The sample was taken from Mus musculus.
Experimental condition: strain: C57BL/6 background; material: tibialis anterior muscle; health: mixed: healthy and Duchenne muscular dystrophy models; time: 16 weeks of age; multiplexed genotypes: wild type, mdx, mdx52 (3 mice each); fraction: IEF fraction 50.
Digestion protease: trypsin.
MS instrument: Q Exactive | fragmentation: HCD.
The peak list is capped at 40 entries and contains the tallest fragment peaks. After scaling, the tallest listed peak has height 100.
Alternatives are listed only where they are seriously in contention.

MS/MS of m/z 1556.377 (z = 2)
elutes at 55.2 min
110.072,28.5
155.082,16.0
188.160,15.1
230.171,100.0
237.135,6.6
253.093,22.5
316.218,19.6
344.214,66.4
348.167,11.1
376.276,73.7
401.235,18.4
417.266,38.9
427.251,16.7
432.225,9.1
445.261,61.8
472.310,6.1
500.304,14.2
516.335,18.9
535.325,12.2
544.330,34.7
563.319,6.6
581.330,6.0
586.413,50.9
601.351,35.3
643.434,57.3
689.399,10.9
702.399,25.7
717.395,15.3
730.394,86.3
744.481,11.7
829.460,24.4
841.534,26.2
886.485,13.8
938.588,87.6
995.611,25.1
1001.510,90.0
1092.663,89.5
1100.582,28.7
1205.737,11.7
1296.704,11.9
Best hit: (tmt)-NTVGEVGDVITIQVHDIPGPPTGPIK(tmt)
Reliability: 99%
Other contenders: none close
Formula: C134[13C]8H233N33[15N]2O42
Calculated mass: 3110.7381 Da
Cleavages seen: 18 of 25
From protein: Titin (Ttn, A2ASS6)
Taxon: Mus musculus
Precursor neutral mass: 3110.739 Da
Residues the ladder does not order: I10-D16, P24-I25
Labelled peaks: 110.072: H immonium, 155.082: internal PG, 230.171: intact tag, 237.135: internal VH, 253.093: internal HD, 316.218: a1, 344.214: b1, 376.276: y1, 417.266: a2, 427.251: b2-H2O, 445.261: b2, 516.335: a3, 544.330: b3, 563.319: internal PPTGPI, 586.413: y3, 601.351: b4, 643.434: y4, 702.399: a5, 730.394: b5, 744.481: y5, 829.460: b6, 841.534: y6, 886.485: b7, 938.588: y7, 995.611: y8, 1001.510: b8, 1092.663: y9, 1100.582: b9, 1205.737: y10, 1296.704: b11-H2O